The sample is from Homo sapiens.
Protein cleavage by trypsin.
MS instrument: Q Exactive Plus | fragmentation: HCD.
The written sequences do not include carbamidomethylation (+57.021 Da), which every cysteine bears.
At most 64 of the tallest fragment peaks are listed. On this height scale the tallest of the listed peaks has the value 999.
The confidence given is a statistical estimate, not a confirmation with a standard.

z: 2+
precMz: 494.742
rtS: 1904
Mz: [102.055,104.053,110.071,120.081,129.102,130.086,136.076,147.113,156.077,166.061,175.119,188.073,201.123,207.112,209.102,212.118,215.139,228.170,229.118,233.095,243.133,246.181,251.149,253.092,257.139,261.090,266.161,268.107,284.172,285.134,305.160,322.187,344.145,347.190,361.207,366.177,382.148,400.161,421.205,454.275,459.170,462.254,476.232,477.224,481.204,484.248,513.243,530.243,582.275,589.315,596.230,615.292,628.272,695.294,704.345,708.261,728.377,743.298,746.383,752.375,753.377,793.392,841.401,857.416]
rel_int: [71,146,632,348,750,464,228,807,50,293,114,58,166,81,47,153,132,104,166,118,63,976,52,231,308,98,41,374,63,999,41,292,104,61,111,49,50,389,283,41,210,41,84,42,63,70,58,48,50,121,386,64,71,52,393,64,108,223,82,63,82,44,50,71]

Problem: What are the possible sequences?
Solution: FHDIDDVK
Probability: 99%

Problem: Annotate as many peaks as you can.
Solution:
- 110.071: immonium H
- 120.081: immonium F
- 129.102: y1-H2O
- 130.086: y1-NH3
- 147.113: y1
- 201.123: int DI-CO
- 228.170: y2-H2O
- 229.118: int DI
- 246.181: y2
- 253.092: int HD
- 257.139: a2
- 285.134: b2
- 344.145: int DID
- 361.207: y3
- 366.177: int HDI
- 382.148: b3-H2O
- 400.161: b3
- 421.205: y7^2
- 459.170: int DIDD
- 476.232: y4
- 481.204: int HDID
- 513.243: b4
- 589.315: y5
- 628.272: b5
- 704.345: y6
- 743.298: b6
- 841.401: y7

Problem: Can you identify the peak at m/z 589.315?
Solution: Assignment for m/z 589.315: y5, i.e. the last 5 residues (IDDVK), charge 1+.

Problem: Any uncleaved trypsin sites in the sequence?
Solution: It has none.

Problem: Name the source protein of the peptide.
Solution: Inorganic pyrophosphatase 2, mitochondrial (PPA2, Q9H2U2), residues 217 to 224.

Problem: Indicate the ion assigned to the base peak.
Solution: The identity of the m/z 285.134 peak is b2: the first 2 residues (FH), charge 1+.